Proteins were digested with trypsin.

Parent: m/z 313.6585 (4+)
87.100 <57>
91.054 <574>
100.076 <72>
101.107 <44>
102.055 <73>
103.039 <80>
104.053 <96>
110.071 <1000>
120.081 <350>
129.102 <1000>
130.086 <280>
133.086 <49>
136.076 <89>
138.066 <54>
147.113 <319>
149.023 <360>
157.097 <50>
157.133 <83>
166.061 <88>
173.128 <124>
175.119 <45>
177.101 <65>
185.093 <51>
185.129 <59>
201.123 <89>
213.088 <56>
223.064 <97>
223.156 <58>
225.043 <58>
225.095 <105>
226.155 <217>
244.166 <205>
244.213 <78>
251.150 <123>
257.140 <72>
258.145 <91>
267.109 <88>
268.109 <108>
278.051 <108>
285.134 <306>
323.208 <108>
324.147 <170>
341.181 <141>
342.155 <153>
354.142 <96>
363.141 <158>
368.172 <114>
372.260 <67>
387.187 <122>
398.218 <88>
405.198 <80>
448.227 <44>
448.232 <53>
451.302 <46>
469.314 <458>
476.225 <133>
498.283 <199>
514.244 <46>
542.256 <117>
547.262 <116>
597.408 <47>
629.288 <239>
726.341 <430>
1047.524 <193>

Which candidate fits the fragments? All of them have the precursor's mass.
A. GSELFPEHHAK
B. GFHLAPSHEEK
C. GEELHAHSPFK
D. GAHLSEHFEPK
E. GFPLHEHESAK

B
Matched b and y ions per candidate: 2 for A, 7 for B, 1 for C, 2 for D and 2 for E.

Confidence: 0.99
Interpreted peaks: [(101.107, "Imm-K"), (102.055, "Imm-E"), (110.071, "Imm-H"), (120.081, "Imm-F"), (129.102, "y1-H2O"), (130.086, "y1-NH3"), (147.113, "y1"), (177.101, "a2"), (258.145, "y2-H2O"), (324.147, "b3-H2O"), (342.155, "b3"), (354.142, "internal SHE"), (387.187, "y3-H2O"), (398.218, "internal FHL"), (405.198, "y3"), (542.256, "y4"), (629.288, "y5"), (726.341, "y6"), (1047.524, "y9")]